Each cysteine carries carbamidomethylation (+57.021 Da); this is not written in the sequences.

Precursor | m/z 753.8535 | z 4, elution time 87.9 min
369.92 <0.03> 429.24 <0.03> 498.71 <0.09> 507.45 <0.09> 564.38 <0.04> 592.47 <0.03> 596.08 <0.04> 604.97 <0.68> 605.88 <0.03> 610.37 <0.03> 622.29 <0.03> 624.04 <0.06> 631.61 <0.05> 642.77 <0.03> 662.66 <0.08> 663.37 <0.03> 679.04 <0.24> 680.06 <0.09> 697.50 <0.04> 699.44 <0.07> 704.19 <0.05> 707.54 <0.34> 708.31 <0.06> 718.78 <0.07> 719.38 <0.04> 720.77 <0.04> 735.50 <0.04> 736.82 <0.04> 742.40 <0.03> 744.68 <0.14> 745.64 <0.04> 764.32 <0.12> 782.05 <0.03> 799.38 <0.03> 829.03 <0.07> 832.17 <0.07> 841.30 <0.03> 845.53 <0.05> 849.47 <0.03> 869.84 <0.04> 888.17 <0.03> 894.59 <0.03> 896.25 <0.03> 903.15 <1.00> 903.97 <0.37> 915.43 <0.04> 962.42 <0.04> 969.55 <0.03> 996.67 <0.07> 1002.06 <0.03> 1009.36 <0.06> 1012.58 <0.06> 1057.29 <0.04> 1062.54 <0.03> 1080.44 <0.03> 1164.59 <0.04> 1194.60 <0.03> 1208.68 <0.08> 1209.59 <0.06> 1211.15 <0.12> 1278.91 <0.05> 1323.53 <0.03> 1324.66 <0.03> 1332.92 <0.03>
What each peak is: 903.15 = b(16)²⁺; 604.97 = y(10)²⁺; 707.54 = b(13)²⁺; 679.04 = b(12)²⁺; 1211.15 = b(21)²⁺; 764.32 = b(14)²⁺; 507.45 = b(9)²⁺; 498.71 = y(8)²⁺; 1208.68 = y(10); 829.03 = y(14)²⁺; 1209.59 = y(10) iso1; 845.53 = b(15)²⁺; 1323.53 = y(11); 1324.66 = y(11) iso1; 610.37 = b(5)
Likeliest peptide: RARPEGAFQNNDGLYDPDCDEKGLFK
Match confidence: 90%
Chemical formula: C129H194N38O44S | Calculated monoisotopic mass: 3011.3832 Da | Mass error: +0.6 ppm | Intensity explained: 55% | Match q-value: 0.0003 | Measured neutral mass: 3011.385 Da

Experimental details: Sampled organism(s): Canis lupus familiaris. Sample details: strain: MDCK; material: extracellular vesicles from conditioned medium; medium: MEM with 5% exosome-depleted FBS; extract: ultracentrifugation pellet, tryptic digest. Proteins were digested with trypsin. Spectra were acquired on LTQ Orbitrap Elite. MS2 resolution: low (0.5 m/z tolerance).